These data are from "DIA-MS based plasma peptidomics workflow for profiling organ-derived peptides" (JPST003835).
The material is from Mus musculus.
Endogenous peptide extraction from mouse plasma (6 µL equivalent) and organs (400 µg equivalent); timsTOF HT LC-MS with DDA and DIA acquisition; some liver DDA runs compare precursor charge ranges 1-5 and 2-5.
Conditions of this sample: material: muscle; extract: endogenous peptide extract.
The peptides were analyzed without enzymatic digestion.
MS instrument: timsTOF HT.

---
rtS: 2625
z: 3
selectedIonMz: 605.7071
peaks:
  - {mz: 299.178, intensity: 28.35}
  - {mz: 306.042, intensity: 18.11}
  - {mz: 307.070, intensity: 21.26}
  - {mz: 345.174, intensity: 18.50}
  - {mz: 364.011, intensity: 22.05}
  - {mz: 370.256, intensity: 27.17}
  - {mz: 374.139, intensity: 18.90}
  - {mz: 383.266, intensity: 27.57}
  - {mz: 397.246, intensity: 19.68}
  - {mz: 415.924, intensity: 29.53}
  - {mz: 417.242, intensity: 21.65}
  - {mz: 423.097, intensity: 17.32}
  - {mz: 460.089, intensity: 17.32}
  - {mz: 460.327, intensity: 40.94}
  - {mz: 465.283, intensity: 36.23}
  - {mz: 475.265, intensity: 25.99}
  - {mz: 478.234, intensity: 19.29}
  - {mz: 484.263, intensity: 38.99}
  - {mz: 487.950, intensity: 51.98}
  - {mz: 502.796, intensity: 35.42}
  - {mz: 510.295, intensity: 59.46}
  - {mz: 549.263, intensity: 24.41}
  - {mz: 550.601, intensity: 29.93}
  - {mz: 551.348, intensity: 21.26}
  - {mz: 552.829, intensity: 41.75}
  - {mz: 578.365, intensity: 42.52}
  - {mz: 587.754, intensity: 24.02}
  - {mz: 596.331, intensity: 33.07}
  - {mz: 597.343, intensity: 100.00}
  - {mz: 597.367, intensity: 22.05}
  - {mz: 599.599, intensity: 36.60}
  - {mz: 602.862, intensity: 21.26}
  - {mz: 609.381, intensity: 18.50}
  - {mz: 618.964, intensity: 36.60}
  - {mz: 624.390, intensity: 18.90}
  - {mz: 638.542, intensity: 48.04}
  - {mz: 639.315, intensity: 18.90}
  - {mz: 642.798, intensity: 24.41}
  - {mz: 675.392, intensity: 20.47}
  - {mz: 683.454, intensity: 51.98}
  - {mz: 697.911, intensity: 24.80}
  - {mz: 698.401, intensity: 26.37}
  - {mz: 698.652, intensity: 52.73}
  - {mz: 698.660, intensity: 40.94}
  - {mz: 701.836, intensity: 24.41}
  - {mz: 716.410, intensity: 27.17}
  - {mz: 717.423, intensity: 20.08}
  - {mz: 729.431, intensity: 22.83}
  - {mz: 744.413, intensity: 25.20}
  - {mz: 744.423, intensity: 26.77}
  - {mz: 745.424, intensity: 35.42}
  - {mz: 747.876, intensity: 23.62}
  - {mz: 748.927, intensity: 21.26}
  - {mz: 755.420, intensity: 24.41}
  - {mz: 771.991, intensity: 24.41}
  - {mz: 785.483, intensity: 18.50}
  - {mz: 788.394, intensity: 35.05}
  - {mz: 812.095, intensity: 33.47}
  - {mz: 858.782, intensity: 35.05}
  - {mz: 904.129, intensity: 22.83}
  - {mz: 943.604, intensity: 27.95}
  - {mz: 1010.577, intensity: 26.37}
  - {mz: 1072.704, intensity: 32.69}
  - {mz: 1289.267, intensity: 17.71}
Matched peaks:
- 299.178: b5^2
- 484.263: b4
- 510.295: b8^2
- 597.343: b5
- 683.454: y6
- 744.413: b6
- 943.604: y8
Top hit: RNVNIFKFIIPNIVK (90%)
Formula: C87H143N23O19 | Mass error: +3.5 ppm | Matched intensity: 17%